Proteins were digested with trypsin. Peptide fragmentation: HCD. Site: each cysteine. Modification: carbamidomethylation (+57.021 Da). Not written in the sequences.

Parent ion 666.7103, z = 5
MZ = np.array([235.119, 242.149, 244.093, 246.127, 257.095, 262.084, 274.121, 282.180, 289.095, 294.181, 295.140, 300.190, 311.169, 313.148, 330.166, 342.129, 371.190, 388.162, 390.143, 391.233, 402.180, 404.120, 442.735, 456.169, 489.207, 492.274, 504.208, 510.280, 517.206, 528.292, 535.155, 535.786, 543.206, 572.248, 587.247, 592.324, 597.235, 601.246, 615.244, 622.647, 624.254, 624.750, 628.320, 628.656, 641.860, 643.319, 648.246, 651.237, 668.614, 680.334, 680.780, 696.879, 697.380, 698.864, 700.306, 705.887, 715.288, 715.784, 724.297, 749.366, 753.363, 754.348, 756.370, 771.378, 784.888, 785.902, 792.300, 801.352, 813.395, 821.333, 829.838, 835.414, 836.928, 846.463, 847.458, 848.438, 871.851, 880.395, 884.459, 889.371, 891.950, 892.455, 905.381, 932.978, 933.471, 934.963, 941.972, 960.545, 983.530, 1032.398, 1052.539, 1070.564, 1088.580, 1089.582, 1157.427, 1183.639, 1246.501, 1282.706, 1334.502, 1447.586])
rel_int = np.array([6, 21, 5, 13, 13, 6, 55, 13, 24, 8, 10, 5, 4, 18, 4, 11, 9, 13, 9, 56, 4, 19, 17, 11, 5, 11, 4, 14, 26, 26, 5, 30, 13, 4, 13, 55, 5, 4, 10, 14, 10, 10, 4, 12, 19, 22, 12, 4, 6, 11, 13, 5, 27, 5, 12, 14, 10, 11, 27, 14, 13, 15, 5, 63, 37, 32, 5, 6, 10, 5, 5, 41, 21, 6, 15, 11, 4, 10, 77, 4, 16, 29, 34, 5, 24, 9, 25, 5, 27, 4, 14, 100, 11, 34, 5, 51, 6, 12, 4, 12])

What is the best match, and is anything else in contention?
ICQDMKEPEDNSPNTCQVISVIQDHPFK (confident, 99%)

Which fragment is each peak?
294.181 = y(2) | 391.233 = y(3) | 528.292 = y(4) | 643.319 = y(5) | 771.378 = y(6) | 884.459 = y(7) | 442.735 = y(7)²⁺ | 983.530 = y(8) | 492.274 = y(8)²⁺ | 1070.564 = y(9) | 535.786 = y(9)²⁺ | 1183.639 = y(10) | 592.324 = y(10)²⁺ | 1282.706 = y(11) | 641.860 = y(11)²⁺ | 705.887 = y(12)²⁺ | 785.902 = y(13)²⁺ | 941.972 = y(16)²⁺ | 628.320 = y(16)³⁺ | 274.121 = b(2) | 402.180 = b(3) | 517.206 = b(4) | 648.246 = b(5) | 905.381 = b(7) | 1246.501 = b(10) | 680.780 = b(11)²⁺ | 1447.586 = b(12) | 724.297 = b(12)²⁺ | 829.838 = b(14)²⁺ | 510.280 = y(4)-H2O | 753.363 = y(6)-H2O | 754.348 = y(6)-NH3 | 1052.539 = y(9)-H2O | 696.879 = y(12)-H2O²⁺ | 697.380 = y(12)-NH3²⁺ | 932.978 = y(16)-H2O²⁺ | 933.471 = y(16)-NH3²⁺ | 615.244 = b(10)-NH3²⁺ | 715.288 = b(12)-H2O²⁺ | 715.784 = b(12)-NH3²⁺ | 821.333 = b(14)-NH3²⁺ | 871.851 = b(15)-NH3²⁺ | 246.127 = a(2) | 235.119 = internal HP | 242.149 = internal IQ | 244.093 = internal QD | 262.084 = internal TC | 282.180 = internal VIS-H2O | 289.095 = internal CQ | 295.140 = internal PNT-H2O | 300.190 = internal VIS | 313.148 = internal PNT | 342.129 = internal PED | 388.162 = internal CQV | 390.143 = internal TCQ | 404.120 = internal CQD | 456.169 = internal PEDN | 504.208 = internal DMKE | 543.206 = internal PEDNS | 700.306 = internal PNTCQV

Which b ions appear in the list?
b2, b3, b4, b5, b7, b10, b11, b12 and b14.

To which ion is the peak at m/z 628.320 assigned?
m/z 628.320 is identified as y(16)³⁺, representing the last 16 residues (PNTCQVISVIQDHPFK), charge 3+.